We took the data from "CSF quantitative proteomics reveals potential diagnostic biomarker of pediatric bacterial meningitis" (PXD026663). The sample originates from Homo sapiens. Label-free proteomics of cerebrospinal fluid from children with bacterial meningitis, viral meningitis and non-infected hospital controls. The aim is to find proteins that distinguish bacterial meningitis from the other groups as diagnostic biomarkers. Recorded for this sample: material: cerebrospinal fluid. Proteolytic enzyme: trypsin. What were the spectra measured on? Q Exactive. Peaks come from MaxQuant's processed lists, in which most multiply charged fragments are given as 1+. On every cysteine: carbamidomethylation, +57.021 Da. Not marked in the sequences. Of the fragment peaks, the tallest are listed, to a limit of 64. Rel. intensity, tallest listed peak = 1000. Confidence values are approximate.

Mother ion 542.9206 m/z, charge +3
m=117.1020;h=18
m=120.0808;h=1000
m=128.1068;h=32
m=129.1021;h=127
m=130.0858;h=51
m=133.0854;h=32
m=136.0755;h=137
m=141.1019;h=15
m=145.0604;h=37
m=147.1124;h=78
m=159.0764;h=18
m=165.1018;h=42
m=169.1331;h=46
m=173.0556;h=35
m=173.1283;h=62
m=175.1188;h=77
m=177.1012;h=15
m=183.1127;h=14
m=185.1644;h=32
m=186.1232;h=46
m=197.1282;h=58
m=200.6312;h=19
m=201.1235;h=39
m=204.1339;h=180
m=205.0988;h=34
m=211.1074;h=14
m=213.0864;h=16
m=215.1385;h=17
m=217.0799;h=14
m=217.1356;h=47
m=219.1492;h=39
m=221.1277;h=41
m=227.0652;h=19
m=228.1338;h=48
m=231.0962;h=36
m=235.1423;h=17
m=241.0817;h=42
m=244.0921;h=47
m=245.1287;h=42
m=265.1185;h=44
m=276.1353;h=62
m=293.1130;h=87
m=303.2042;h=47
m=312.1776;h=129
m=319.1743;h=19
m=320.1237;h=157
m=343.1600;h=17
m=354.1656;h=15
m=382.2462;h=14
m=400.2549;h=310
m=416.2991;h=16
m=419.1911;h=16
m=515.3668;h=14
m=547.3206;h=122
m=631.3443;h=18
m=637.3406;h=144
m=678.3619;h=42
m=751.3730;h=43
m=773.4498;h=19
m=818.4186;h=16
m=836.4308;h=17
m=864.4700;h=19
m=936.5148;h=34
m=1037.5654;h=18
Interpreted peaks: 147.1124 is y1 +K, 204.1339 is y2 +G, 303.2042 is y3 +V, 400.2549 is y4 +P, 200.6312 is y4^2+, 547.3206 is y5 +F, 678.3619 is y6 +M, 836.4308 is y8 +GT, 173.0556 is b2 +DG, 320.1237 is b3 +F, 419.1911 is b4 +V, 129.1021 is y1-H2O, 130.0858 is y1-NH3, 186.1232 is y2-H2O, 382.2462 is y4-H2O, 818.4186 is y8-H2O, 145.0604 is a2, 159.0764 is int(GT), 169.1331 is int(PV-CO), 177.1012 is int(GF-CO), 197.1282 is int(PV), 205.0988 is int(GF), 228.1338 is int(VQ), 244.0921 is int(QD), 245.1287 is int(FP), 343.1600 is int(VQD), 120.0808 is immonium F
Peptide call: DGFVQDEGTMFPVGK (99%)
Share of listed intensity explained: 64% | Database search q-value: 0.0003 | Taxon: Homo sapiens | Measured neutral mass: 1625.740 Da | Order not fixed by the main ion series: D1-G2, Q5-E7, G8-T9